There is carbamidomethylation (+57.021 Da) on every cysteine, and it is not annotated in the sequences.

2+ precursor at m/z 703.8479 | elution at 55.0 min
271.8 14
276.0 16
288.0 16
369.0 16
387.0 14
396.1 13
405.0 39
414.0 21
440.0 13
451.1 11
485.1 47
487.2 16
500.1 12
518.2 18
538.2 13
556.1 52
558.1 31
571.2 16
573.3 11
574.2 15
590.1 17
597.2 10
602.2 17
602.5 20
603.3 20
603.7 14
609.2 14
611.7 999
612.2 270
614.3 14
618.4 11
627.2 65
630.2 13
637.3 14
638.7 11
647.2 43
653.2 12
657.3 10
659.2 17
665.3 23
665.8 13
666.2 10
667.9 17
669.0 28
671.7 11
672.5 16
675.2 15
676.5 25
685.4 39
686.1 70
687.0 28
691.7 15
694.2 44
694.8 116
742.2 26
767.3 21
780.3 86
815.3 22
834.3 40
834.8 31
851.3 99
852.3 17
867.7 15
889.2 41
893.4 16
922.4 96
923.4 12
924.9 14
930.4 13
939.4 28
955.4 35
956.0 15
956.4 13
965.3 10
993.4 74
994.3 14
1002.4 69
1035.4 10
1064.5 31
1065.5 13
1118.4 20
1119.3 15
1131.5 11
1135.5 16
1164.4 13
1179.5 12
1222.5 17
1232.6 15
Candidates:
* AAEAAAAADFIETR, probability 99%
Mods: none | Elemental formula: C60H95N17O22 | Mass error: -1.8 ppm | Share of listed intensity explained: 30% | Bonds covered: 8 of 13 | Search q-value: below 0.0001 | Neutral mass: 1405.681 Da
Peak identities: 405.0 (y3), 414.0 (b5), 485.1 (b6), 556.1 (b7), 627.2 (b8), 647.2 (y5-H2O), 665.3 (y5), 694.8 (parent-H2O^2), 742.2 (b9), 780.3 (y6), 834.3 (y7-NH3), 851.3 (y7), 852.3 (y7 isotope), 889.2 (b10), 922.4 (y8), 923.4 (y8 isotope), 993.4 (y9), 994.3 (y9 isotope), 1002.4 (b11), 1064.5 (y10), 1065.5 (y10 isotope)

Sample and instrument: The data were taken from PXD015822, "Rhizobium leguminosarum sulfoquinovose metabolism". The sample was taken from Rhizobium cf. leguminosarum. Conditions of this sample: material: whole cell lysate; treatment: sulfoquinovose. Peptides were produced with trypsin as the protease. Note that the data were acquired on LTQ Orbitrap Elite with CID fragmentation. The fragment scans are low resolution (about ±0.5 m/z).